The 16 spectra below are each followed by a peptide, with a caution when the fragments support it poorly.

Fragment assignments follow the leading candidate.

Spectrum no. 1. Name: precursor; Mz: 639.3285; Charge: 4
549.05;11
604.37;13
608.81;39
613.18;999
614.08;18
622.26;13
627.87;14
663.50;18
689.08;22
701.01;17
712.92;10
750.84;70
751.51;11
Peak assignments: -
Peptide matches: none found

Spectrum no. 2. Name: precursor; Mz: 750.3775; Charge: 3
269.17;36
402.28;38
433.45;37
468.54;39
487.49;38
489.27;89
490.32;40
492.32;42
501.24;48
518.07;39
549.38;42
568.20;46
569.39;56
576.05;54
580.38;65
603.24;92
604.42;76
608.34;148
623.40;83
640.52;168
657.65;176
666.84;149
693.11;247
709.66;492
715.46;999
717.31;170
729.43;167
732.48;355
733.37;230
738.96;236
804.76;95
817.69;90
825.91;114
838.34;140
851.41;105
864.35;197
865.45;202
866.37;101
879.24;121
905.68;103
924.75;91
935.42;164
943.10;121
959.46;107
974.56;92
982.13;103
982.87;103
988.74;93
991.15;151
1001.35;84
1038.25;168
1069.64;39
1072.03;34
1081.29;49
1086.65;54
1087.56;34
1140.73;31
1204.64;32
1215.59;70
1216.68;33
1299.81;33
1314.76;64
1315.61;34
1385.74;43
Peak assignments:
b2	269.17
y4	489.27
y4 13C	490.32
y9 2+	518.07
y5	603.24
b10 2+	608.34
b11 2+	657.65
b12 2+	693.11
y6	717.31
b6	729.43
y7	864.35
y8	935.42
y17-H2O 2+	982.13
b17 2+	988.74
y17 2+	991.15
b18 2+	1038.25
b9	1086.65
b9 13C	1087.56
b10	1215.59
b10 13C	1216.68
b11	1314.76
b11 13C	1315.61
b12	1385.74
Peptide matches:
- (ac)-LLLEAM(ox)DELEVAFNNTNVR (confidence 85%)
Calculated monoisotopic mass: 2248.1045 Da | Source protein: Acetyl-CoA carboxylase 1 (ACACA, Q13085) | Order not shown by the fragments: L1-L2, L3-M6, D7-L9, T16-N17

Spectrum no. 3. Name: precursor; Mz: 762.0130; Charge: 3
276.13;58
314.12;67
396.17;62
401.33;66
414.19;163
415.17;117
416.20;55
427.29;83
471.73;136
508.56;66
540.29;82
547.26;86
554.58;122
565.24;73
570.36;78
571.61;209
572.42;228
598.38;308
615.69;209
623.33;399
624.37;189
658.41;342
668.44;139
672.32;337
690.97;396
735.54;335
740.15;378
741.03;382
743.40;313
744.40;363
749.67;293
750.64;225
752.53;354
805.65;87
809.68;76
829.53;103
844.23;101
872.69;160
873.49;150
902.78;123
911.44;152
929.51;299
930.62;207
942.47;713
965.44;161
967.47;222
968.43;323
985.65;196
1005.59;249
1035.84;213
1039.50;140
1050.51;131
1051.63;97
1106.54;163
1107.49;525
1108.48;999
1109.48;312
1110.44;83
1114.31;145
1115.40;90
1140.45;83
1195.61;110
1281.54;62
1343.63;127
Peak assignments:
y2	314.12
y3	427.29
y4	540.29
b5 or b10 2+	623.33
y5	668.44
y7	911.44
b16 2+	929.51
y8	968.43
y9	1039.50
b18 2+	1050.51
b9	1114.31
b9 13C	1115.40
Peptide matches:
- LC(cam)YDAFTENMAGENQLLER(+10) (confidence 90%)
Calculated monoisotopic mass: 2283.0175 Da | Source protein: DNA-dependent protein kinase catalytic subunit (PRKDC, P78527) | Order not shown by the fragments: L1-N9, E13-N14

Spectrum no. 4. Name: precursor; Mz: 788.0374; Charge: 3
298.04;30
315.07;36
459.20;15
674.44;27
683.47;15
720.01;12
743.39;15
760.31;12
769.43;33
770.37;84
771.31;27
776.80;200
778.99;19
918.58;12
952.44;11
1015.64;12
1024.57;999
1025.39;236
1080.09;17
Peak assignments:
b2	315.07
y12 2+	674.44
y18 2+	1024.57
Peptide matches:
- WQPDTEEEYEDSSGNVVNK(+4)K(+4) (confidence 60%)

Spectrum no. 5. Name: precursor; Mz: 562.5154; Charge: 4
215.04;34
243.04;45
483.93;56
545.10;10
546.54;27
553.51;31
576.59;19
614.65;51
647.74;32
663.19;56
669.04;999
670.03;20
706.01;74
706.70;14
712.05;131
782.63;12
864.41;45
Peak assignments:
a2	215.04
b2	243.04
y12 3+	483.93
y15 3+	614.65
y16 3+	669.04
y17 3+	712.05
y14 2+	864.41
Peptide matches:
- LEYNYN(deam)SHNVYIM(ox)ADKQK (confidence 30%)
- LEYNYNSHN(deam)VYIM(ox)ADKQK (confidence 25%)
- LEYNYNSHNVYIM(ox)ADKQ(deam)K (confidence 15%)
- LEYN(deam)YNSHNVYIM(ox)ADKQK (confidence 5%)
Same sequence; the site is what is uncertain.

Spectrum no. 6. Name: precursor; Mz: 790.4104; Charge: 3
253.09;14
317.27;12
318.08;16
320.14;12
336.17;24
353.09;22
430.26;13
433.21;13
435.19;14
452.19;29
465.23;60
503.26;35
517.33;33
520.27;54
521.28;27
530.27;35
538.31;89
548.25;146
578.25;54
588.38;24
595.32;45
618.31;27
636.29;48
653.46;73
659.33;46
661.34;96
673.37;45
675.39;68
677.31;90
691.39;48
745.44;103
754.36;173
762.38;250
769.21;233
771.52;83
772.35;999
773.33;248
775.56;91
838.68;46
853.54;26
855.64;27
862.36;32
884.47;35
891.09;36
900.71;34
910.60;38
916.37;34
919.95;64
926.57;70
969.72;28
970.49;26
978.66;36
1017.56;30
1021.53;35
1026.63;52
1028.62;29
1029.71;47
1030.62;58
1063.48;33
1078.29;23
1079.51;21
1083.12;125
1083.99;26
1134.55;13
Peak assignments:
y3	317.27
y4	430.26
y5	517.33
y6	588.38
b12 2+	618.31
y7	659.33
a7	754.36
y8-NH3	771.52
y9	916.37
b10	1021.53
y10	1063.48
y11	1134.55
Peptide matches:
- HLVM(ox)GDIPAAVN(deam)AFQEAASLLGK (confidence 70%)
- HLVM(ox)GDIPAAVNAFQEAASLLGK isolated at M+1 (confidence 5%)
The 1 Da shift has two readings: isotope or deamidation.

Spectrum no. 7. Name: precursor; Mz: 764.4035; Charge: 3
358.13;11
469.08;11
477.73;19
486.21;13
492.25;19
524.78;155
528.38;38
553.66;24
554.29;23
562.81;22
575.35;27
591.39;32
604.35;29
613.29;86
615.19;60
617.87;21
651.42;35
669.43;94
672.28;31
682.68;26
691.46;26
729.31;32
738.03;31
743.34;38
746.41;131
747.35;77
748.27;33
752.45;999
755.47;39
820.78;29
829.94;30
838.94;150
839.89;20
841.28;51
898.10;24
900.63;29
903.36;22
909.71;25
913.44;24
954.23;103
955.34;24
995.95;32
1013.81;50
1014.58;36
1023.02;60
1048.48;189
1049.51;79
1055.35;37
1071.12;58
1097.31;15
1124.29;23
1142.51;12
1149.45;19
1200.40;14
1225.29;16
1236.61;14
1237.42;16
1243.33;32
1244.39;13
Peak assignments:
y9 2+	524.78
y10 2+	575.35
y5	591.39
b11-H2O 2+	613.29
b5	615.19
y12 2+	669.43
y6-H2O	672.28
y15 2+	838.94
b7	841.28
y16 2+	903.36
b8	954.23
b8 13C	955.34
y9	1048.48
y9 13C	1049.51
b9	1055.35
b19 2+	1071.12
b10	1142.51
y11	1236.61
b11	1243.33
b11 13C	1244.39
Peptide matches:
- VEEQEPELTSTPNFVVEVIK(+4) (confidence 99%)
Calculated monoisotopic mass: 2290.1882 Da | Source protein: Complement component 1 Q subcomponent-binding protein, mitochondrial (C1QBP, Q07021) | Order not shown by the fragments: V1-Q4, P6-E7, P12-V15, V16-I19

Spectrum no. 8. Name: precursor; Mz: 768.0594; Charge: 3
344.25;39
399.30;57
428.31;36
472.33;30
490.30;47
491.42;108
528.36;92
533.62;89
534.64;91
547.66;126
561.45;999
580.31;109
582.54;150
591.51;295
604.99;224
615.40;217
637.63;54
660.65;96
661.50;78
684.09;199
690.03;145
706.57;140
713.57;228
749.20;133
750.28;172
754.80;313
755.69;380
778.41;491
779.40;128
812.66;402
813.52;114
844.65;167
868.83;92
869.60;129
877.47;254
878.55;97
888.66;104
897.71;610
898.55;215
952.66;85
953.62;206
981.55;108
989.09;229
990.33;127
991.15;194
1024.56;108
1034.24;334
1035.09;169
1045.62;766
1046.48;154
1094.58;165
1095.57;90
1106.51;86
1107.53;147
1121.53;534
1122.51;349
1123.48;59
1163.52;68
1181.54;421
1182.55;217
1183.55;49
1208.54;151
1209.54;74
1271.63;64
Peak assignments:
y3	399.30
b9 2+	491.42
y4	528.36
b10 2+	547.66
y9 2+	561.45
b11-H2O 2+	582.54
b11 2+	591.51
y10 2+	604.99
y5	615.40
b7	706.57
b13 2+	713.57
y6	778.41
y6 13C	779.40
b15 2+	844.65
y7	877.47
y7 13C	878.55
b17 2+	952.66
y16 2+	953.62
b9	981.55
y17 2+	989.09
y8	1024.56
y18 2+	1045.62
b10	1094.58
b10 13C	1095.57
y9	1121.53
y9 13C	1122.51
b11-H2O	1163.52
b11	1181.54
b11 13C	1182.55
y10	1208.54
y10 13C	1209.54
Peptide matches:
- IVLAGDHM(ox)QLSPFVYSEFAR(+6) (confidence 99%)
Calculated monoisotopic mass: 2301.1559 Da | Source protein: Probable helicase with zinc finger domain (HELZ, P42694) | Order not shown by the fragments: I1-V2, G5-H7, M8-Q9, F18-R20

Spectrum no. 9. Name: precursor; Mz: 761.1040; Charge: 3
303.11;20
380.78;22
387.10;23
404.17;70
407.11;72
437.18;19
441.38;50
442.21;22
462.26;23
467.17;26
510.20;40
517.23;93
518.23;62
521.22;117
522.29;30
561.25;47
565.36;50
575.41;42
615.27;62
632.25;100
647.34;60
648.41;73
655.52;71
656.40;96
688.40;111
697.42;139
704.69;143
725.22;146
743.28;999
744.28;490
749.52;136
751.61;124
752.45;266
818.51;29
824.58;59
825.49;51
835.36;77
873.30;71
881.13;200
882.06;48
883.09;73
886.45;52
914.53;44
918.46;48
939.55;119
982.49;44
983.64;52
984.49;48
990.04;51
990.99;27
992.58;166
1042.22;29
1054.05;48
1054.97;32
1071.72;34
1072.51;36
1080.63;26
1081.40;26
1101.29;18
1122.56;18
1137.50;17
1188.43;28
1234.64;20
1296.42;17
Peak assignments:
y3	407.11
y4	521.22
y4 13C	522.29
b13 2+	561.25
b6	565.36
b18 2+	824.58
y7	835.36
b19 2+	881.13
y20 2+	992.58
b14	1234.64
Peptide matches:
- IAIPGLAGAGNSVLLVSNLNPER(+6) (confidence 75%)

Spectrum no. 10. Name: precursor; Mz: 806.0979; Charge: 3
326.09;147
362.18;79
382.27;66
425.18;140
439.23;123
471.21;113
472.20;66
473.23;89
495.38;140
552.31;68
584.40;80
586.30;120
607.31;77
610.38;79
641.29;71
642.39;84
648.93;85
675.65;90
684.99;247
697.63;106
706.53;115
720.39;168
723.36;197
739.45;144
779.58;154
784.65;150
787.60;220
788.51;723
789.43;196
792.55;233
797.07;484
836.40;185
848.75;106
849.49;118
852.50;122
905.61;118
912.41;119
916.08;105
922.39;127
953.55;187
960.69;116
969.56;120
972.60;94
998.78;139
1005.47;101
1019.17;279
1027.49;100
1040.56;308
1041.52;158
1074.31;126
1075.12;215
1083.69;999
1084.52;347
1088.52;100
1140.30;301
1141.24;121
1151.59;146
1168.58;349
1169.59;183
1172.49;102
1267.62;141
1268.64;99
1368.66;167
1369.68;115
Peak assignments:
y3	473.23
y4	586.30
b5	607.31
y10 2+	642.39
b11 2+ or b17 3+	648.93
y11 2+	706.53
b6	720.39
y5	723.36
y13 2+	792.55
y6	836.40
y15 2+	905.61
b16 2+	916.08
y16 2+	969.56
b17 2+	972.60
b9	1005.47
y17 2+	1019.17
y18 2+	1083.69
y19 2+	1140.30
Peptide matches:
- HIEVQILGDQYGNILHLYER(+6) (confidence 99%)
Calculated monoisotopic mass: 2415.2642 Da | Source protein: Pyruvate carboxylase, mitochondrial (PC, P11498) | Order not shown by the fragments: G8-D9, Y11-I14, Y18-R20

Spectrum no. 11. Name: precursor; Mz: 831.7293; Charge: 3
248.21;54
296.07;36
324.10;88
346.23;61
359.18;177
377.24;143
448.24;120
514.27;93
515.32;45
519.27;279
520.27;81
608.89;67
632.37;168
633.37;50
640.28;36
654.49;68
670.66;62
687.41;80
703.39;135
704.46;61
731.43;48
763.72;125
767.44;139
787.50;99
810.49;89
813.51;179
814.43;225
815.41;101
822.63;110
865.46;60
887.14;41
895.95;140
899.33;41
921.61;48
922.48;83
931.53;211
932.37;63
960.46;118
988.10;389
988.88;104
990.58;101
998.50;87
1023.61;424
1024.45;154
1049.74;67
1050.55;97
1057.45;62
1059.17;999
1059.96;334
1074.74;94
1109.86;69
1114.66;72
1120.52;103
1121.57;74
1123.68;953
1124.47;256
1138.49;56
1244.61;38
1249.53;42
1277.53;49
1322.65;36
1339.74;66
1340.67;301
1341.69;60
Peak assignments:
y2	248.21
b4	346.23
y3-H2O	359.18
y3	377.24
y4	448.24
b6	514.27
y5	519.27
y5 13C	520.27
y6	632.37
y6 13C	633.37
b13 2+	687.41
y7	703.39
y7 13C	704.46
b14 2+	767.44
y8-NH3	814.43
y8-NH3 13C	815.41
b16 2+	895.95
b17-H2O 2+	922.48
b17 2+	931.53
y9	960.46
b18 2+	988.10
y17 2+	990.58
b10	998.50
b19 2+	1023.61
b20 2+	1059.17
y19 2+	1074.74
y20 2+	1109.86
b21-H2O 2+	1114.66
y10	1120.52
y10 13C	1121.57
b21 2+	1123.68
b12	1244.61
y11	1249.53
Peptide matches:
- K(+4)AAAPAPEEEMDEC(cam)EQALAAEPK(+4) (confidence 99%)
Calculated monoisotopic mass: 2492.1651 Da | Source protein: Elongation factor 1-gamma (EEF1G, P26641) | Order not shown by the fragments: K1-A3, P5-A6, P7-E10, M11-D12, E15-Q16, P22-K23

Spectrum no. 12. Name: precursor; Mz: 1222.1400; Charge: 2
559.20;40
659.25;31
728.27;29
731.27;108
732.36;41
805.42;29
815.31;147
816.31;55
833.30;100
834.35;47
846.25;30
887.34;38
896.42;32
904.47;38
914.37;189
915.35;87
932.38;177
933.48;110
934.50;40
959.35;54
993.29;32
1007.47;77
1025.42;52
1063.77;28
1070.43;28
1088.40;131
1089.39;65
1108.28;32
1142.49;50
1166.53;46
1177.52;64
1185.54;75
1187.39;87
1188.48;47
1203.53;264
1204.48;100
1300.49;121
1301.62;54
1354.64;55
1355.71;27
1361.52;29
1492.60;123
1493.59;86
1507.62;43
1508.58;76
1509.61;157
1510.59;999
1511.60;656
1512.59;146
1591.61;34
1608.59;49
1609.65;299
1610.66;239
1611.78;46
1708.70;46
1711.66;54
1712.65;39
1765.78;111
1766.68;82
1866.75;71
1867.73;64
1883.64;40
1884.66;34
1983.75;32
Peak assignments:
b6-H2O	659.25
b8-H2O	815.31
b8-H2O 13C	816.31
b8	833.30
b8 13C	834.35
a9	904.47
b9-H2O	914.37
b9-H2O 13C	915.35
b9	932.38
b9 13C	933.48
b11	1142.49
b13	1354.64
b13 13C	1355.71
y14	1511.60
y14 13C	1512.59
b16	1711.66
b16 13C	1712.65
b18	1883.64
b18 13C	1884.66
Peptide matches:
- GEELFTGVVPILVELDGDVNGHK(+6) (confidence 90%)
Calculated monoisotopic mass: 2442.2738 Da | Source protein: Green fluorescent protein (GFP, P42212) | Order not shown by the fragments: G1-V8, P10-I11, L12-V13, E14-D16, G17-D18, V19-K23

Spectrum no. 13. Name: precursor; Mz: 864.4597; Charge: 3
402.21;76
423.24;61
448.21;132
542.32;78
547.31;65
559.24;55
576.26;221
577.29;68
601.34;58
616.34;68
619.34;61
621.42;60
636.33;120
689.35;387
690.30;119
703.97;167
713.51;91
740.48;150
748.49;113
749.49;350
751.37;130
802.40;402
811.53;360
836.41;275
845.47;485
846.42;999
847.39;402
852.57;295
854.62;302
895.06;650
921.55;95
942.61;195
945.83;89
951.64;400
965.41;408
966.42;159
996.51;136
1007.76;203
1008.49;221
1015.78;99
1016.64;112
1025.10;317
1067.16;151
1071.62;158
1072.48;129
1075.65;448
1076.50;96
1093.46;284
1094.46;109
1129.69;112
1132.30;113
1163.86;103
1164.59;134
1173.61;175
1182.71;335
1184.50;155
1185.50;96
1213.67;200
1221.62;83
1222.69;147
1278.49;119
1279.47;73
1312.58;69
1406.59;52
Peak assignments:
y7 2+	402.21
b4-H2O	423.24
y4	448.21
b5	542.32
y9 2+	547.31
y5-NH3	559.24
y5	576.26
y5 13C	577.29
y6	689.35
y6 13C	690.30
y12 2+	703.97
b14-H2O 2+	740.48
b14 2+	749.49
y13-H2O 2+	751.37
y7	802.40
b16 2+	895.06
b17-H2O 2+	942.61
y16 2+	945.83
b17 2+	951.64
y8	965.41
y8 13C	966.42
y17 2+	996.51
b18 2+	1008.49
y18 2+	1025.10
b10	1071.62
b10 13C	1072.48
y19 2+	1075.65
y9	1093.46
y9 13C	1094.46
b20 2+	1129.69
y20 2+	1132.30
y10	1164.59
y21 2+	1182.71
b11	1184.50
b11 13C	1185.50
b22-H2O 2+	1213.67
b22 2+	1222.69
y11	1278.49
y11 13C	1279.47
b12	1312.58
y12	1406.59
Peptide matches:
- IITITGTQDQIQNAQYLLQN(deam)SVK isolated at M+1 (confidence 90%)
Calculated monoisotopic mass: 2589.3650 Da | Source protein: Heterogeneous nuclear ribonucleoprotein K (HNRNPK, P61978) | Order not shown by the fragments: Q8-Q10, S21-V22

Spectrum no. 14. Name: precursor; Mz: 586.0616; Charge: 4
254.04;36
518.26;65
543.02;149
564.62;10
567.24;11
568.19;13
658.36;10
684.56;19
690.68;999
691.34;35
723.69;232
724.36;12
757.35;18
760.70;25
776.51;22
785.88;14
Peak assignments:
b3-H2O	254.04
y17 3+	690.68
y18 3+	723.69
Peptide matches:
- ATVPC(cam)LAEK(cam)LTSELITHIC(cam)K (confidence 15%)
- ATVPC(cam)LAEKLTSE(cam)LITHIC(cam)K (confidence 5%)
- ATVPC(cam)LAE(cam)KLTSELITHIC(cam)K (confidence 5%)
- (cam)-ATVPC(cam)LAEKLTSELITHIC(cam)K (confidence 5%)
Same sequence; the site is what is uncertain.

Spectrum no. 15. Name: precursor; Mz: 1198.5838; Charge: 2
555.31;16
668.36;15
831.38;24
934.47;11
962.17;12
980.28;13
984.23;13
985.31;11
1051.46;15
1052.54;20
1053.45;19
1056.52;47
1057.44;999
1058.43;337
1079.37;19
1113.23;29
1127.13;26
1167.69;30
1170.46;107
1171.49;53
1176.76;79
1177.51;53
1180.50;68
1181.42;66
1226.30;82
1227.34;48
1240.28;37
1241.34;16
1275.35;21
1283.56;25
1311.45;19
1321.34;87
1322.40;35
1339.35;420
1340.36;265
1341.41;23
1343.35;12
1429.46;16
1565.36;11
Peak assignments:
y6	831.38
b8	984.23
y8	1057.44
y8 13C	1058.43
b9	1113.23
y9	1170.46
y9 13C	1171.49
b10	1226.30
b10 13C	1227.34
y10	1283.56
b11-H2O	1321.34
b11-H2O 13C	1322.40
b11	1339.35
b11 13C	1340.36
Peptide matches:
- VFIM(ox)DSC(cam)DELIPEYLNFIR(+6) (confidence 90%)
Calculated monoisotopic mass: 2395.1535 Da | Source protein: Heat shock protein HSP 90-beta (HSP90AB1, P08238) | Order not shown by the fragments: V1-D8, P12-E13, Y14-R19

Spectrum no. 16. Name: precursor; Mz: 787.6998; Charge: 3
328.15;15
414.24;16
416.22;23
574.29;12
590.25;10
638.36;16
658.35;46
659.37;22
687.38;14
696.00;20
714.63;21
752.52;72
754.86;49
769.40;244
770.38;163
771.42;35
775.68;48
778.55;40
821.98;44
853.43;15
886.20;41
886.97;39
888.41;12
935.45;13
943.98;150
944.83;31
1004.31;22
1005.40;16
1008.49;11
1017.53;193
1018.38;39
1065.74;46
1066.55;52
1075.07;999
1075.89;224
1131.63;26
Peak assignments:
b3	328.15
b5	590.25
y12 2+	714.63
y19 3+	754.86
y14 2+	821.98
y16 2+	943.98
y17 2+	1017.53
y18 2+	1075.07
y19 2+	1131.63
Peptide matches:
- VIDFDENTALDDAEEESFR(+10)K(+8) (confidence 90%)
Calculated monoisotopic mass: 2360.0775 Da | Source protein: Reticulocalbin-2 (RCN2, Q14257) | Order not shown by the fragments: N7-T8, A9-K20

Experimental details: The sample analysed here came from Homo sapiens. Proteins were subjected to digestion with trypsin. Note that the instrument was LTQ Orbitrap Velos. Fragment masses are of low resolution, good to about 0.5 m/z.